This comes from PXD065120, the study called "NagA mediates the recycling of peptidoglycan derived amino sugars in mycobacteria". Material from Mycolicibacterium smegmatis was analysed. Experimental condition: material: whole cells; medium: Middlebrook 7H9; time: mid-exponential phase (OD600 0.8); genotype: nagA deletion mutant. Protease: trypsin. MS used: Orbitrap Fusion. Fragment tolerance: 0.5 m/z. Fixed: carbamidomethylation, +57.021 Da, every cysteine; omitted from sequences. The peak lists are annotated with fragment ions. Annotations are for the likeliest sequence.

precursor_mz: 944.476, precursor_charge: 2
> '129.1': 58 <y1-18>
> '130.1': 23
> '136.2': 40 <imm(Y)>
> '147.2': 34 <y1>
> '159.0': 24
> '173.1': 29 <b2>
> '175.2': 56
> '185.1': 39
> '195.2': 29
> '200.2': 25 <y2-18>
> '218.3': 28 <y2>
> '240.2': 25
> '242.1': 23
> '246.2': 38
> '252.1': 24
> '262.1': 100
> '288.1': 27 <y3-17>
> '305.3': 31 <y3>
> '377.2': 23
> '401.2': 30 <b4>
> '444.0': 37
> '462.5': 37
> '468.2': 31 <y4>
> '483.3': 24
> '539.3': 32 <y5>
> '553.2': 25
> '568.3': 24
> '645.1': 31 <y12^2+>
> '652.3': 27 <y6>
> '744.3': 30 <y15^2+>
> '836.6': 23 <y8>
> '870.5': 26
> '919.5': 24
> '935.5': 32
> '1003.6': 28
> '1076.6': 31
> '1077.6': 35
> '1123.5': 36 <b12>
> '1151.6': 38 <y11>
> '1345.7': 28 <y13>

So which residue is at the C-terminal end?
K, lysine.

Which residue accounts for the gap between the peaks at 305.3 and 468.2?
A gap of 162.9 fits tyrosine (Y), residue mass 163.1.

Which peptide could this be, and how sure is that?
{"DGLDAAGHTDVAILAYSAK": 0.99}

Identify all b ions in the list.
b2, b4 and b12.

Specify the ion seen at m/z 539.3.
For m/z 539.3, the assignment is y5: the last 5 residues (AYSAK), charge 1+.

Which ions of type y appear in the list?
y1, y2, y3, y4, y5, y6, y8, y11, y12, y13 and y15.